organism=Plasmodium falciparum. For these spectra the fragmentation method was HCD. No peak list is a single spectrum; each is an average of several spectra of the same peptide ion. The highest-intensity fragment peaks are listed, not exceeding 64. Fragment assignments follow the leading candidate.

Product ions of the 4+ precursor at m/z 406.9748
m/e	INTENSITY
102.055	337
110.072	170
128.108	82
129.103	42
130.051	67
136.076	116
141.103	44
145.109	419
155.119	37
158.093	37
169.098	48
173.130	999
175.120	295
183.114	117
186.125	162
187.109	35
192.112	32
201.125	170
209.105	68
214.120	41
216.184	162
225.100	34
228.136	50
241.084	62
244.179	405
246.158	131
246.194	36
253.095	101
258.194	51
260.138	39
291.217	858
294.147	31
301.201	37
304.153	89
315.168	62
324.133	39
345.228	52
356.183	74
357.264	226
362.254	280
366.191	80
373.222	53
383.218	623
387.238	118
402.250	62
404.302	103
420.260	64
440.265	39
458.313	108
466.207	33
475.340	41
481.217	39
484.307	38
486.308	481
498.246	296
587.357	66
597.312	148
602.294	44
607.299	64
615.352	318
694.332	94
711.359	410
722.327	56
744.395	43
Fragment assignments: 175.12 y1, 246.16 y2, 383.22 y3, 192.11 y3(2+), 498.25 y4, 597.31 y5, 711.36 y6, 356.18 y6(2+), 244.18 b1, 357.26 b2, 486.31 b3, 615.35 b4, 158.09 y1-NH3, 366.19 y3-NH3, 481.22 y4-NH3, 694.33 y6-NH3, 216.18 a1, 458.31 a3, 587.36 a4, 169.10 internal VS-H2O, 173.13 internal SI-CO, 183.11 internal SI-H2O, 186.13 internal NV-CO, 187.11 internal VS, 201.13 internal SI, 209.11 internal HA, 214.12 internal NV, 225.10 internal DH-CO, 228.14 internal IN, 253.10 internal DH, 315.17 internal SIN, 324.13 internal DHA, 466.21 internal NVDH, 102.06 Imm-E, 110.07 Imm-H, 145.11 tag ion
Top hit: [+144.1021]-VIEEVSINVDHAR (prob. 99%)
Chemical formula: C67[13C]3H117N20[15N]O23; Theoretical neutral mass: 1623.8702 Da; Order not shown by the fragments: V5-I7